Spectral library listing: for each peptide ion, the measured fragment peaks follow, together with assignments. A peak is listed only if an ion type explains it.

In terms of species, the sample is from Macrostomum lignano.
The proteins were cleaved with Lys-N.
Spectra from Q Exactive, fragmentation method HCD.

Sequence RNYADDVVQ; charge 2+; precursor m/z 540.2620
101.0717:12 = imm. Q
112.0876:5 = imm. R-NH3
130.0502:82 = y1-NH3
136.0761:19 = imm. Y
147.0767:100 = y1
187.0718:5 = int. AD
229.1190:5 = y2-NH3
246.1452:19 = y2
620.2800:13 = b5
718.2805:8 = b6-NH3
735.3076:98 = b6
834.3760:39 = b7
905.4493:25 = a8
933.4447:15 = b8
Probability: 99%

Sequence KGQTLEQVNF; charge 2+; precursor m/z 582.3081
101.0716:20 = imm. Q
102.0556:12 = imm. E
120.0812:100 = imm. F
166.0866:36 = y1
263.1031:29 = y2-NH3
280.1295:25 = y2
528.3149:20 = b5
657.3583:25 = b6
767.4058:9 = b7-H2O
768.3911:8 = b7-NH3
785.4166:39 = b7
884.4855:17 = b8
Probability: 99%

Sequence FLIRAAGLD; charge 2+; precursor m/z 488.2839
116.0347:7 = y1-H2O
120.0812:100 = imm. F
134.0451:33 = y1
143.1181:12 = int. GL-CO
171.1131:7 = int. GL
233.1651:41 = a2
247.1293:5 = y2
261.1601:10 = b2
530.3456:6 = b4
601.3840:3 = b5
602.3271:11 = y6
644.4250:8 = a6
672.4201:6 = b6
697.3999:5 = y7-H2O
701.4471:13 = a7
715.4112:51 = y7
729.4421:63 = b7
814.5314:23 = a8
828.4951:12 = y8
842.5260:8 = b8
Probability: 99%

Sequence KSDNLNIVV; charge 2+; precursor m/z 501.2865
118.0868:53 = y1
200.1397:9 = int. NL-CO
217.1552:47 = y2
228.1347:16 = int. NL
279.6483:7 = b5²⁺
328.1560:10 = b6-NH3²⁺
336.6696:10 = b6²⁺
428.1770:14 = b4-NH3
430.1943:10 = int. SDNL
445.2048:30 = b4
530.2946:6 = a5
540.2783:6 = b5-H2O
541.2627:14 = b5-NH3
558.2895:41 = b5
655.3058:63 = b6-NH3
672.3323:100 = b6
757.4218:32 = a7
767.4078:7 = b7-H2O
768.3902:29 = b7-NH3
785.4166:88 = b7
Probability: 99%